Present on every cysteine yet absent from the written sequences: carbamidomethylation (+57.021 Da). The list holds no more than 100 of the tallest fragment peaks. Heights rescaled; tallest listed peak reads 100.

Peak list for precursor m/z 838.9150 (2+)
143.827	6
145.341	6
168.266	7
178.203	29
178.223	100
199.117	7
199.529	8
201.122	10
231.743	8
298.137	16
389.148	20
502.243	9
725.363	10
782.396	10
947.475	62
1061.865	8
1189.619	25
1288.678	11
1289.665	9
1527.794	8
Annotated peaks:
a2	201.122
b3	389.148
int(CVK[+114.0429])	502.243
y8	947.475
y9	1189.619
y10	1288.678
Proposed sequence: DLCVK[+114.0429]GWNWGTVK
Confidence: 90%
Modified residues: a diglycine remnant of ubiquitin on K5; Calculated monoisotopic mass: 1675.8141 Da; Share of listed intensity explained: 37%; Backbone bonds with an ion: 3 of 12; Protein match: FACT complex subunit SSRP1 (SSRP1, Q08945); Residues: 101-113; Precursor neutral mass: 1675.815 Da; Residues the ladder does not order: D1-C3, G6-K13

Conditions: Organism(s): Homo sapiens. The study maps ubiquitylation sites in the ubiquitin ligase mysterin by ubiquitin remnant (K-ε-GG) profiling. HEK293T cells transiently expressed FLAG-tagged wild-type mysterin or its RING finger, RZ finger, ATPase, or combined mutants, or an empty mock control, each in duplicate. The sample: strain: HEK293T; material: cells; genotype: mysterin ATPase mutant (K2426A/K2775A) overexpression; extract: K-ε-GG ubiquitin remnant peptide enrichment. The peptides result from digestion with trypsin. Spectra were acquired by HCD fragmentation; the instrument was Orbitrap Fusion Lumos.